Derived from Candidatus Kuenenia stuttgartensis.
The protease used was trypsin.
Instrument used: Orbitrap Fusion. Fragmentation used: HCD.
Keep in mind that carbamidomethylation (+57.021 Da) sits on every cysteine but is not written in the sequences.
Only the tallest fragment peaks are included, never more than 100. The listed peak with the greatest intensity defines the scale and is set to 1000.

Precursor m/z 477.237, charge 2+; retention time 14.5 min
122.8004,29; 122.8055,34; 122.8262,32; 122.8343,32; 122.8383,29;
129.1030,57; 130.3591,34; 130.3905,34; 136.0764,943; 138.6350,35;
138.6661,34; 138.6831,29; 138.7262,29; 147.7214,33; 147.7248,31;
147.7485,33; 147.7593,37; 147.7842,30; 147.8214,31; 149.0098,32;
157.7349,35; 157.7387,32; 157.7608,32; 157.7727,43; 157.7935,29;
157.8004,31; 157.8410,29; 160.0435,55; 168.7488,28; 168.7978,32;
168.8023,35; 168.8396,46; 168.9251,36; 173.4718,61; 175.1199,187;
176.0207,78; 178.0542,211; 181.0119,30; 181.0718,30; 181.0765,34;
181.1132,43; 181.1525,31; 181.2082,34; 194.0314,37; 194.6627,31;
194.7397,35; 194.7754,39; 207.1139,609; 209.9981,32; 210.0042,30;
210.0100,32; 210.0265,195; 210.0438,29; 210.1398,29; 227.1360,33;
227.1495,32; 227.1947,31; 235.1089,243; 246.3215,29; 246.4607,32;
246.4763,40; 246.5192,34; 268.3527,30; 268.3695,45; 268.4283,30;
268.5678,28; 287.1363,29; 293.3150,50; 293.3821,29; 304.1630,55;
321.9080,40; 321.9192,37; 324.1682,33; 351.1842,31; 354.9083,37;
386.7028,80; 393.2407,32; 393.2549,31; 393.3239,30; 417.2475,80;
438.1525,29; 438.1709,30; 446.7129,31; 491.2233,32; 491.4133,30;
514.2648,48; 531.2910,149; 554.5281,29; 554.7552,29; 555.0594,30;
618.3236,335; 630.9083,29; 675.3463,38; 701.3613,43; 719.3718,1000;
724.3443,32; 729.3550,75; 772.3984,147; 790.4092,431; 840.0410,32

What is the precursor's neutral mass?
The value is 952.459 Da, the product of (m/z − 1.00728) and 2.

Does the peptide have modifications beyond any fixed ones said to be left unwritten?
Modifications to report: none.

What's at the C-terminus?
That is arginine (R).

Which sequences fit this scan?
1) YATSNLER	99%

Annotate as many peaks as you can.
immonium Y (136.0764) | y1 (175.1199) | a2 (207.1139) | b2 (235.1089) | y2-NH3 (287.1363) | y2 (304.1630) | y6-H2O++ (351.1842) | y7-H2O++ (386.7028) | y3 (417.2475) | y4-NH3 (514.2648) | y4 (531.2910) | y5 (618.3236) | y6-H2O (701.3613) | y6 (719.3718) | y7-H2O (772.3984) | y7 (790.4092)

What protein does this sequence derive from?
Hydroxylamine oxidoreductase (hao, Q1PX48, Kuenenia stuttgartiensis), residues 417 to 424.

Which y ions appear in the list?
y1, y2, y3, y4, y5, y6 and y7.

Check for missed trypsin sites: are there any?
The peptide contains none.